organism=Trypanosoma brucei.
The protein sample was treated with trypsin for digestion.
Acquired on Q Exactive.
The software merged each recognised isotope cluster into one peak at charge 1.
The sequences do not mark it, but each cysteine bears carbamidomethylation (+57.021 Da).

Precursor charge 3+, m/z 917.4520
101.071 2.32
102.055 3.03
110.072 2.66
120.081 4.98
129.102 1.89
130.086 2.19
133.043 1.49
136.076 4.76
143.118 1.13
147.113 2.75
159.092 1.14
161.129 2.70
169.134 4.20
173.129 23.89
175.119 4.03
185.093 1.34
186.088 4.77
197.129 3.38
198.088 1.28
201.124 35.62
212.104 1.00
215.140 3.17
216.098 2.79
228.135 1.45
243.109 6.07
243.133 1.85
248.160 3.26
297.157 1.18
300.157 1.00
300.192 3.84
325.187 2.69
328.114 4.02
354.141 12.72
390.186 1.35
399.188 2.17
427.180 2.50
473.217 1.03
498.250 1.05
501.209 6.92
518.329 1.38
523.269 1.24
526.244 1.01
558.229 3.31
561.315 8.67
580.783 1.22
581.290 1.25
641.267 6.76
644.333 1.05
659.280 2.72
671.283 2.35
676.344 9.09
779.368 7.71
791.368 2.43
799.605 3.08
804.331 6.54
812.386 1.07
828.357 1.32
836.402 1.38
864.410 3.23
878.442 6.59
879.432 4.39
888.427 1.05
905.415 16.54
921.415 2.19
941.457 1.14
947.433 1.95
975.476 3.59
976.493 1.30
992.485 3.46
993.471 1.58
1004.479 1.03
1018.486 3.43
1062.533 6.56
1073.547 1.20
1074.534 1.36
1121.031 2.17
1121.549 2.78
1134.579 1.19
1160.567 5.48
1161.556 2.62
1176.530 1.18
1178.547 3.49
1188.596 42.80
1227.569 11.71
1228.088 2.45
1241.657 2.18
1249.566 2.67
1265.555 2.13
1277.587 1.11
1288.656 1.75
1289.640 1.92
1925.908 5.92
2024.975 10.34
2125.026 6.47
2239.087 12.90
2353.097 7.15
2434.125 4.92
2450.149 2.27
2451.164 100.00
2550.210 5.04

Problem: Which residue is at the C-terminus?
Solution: The residue is arginine (R).

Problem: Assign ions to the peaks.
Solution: 175.12 y1 +R, 561.32 y4 +TWV, 676.34 y5 +D, 791.37 y6 +D, 905.42 y7 +N, 1018.49 y8 +I, 1265.56 y10 +SC, 1925.91 y15, 2024.98 y16 +V, 1062.53 y17++ +V, 2239.09 y18 +D, 2451.16 y20 +PD, 2550.21 y21 +V, 201.12 b2 +SL, 300.19 b3 +V, 1004.48 y16-NH3++, 2434.13 y20-NH3, 173.13 a2, 169.13 internal VP-CO, 197.13 internal VP, 228.14 internal IN, 328.11 internal PDD, 427.18 internal VPDD, 133.04 imm C(cam), 136.08 imm Y, 159.09 imm W

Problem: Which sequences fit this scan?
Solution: SLVPDDVVIRDYLSCINDDTWVR
Confidence: confident, 99%

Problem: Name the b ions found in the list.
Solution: b2 and b3.